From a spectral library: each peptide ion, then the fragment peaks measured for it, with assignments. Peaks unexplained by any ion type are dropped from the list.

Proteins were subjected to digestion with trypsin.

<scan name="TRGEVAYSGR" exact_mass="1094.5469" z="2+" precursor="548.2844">
<productMz>241.129 444.218 461.230 482.244 543.280 553.269 614.316 652.340 777.402 820.410 838.409</productMz>
<i>35.0 57.0 27.0 36.0 26.0 78.0 100.0 28.0 32.0 32.0 54.0</i>
<label>"b2-NH3" "b4" "b9^2" "y4" "b5" "y5" "b6" "y6" "b7" "y8-H2O" "y8"</label>
</scan>
Confidence: very high, 99%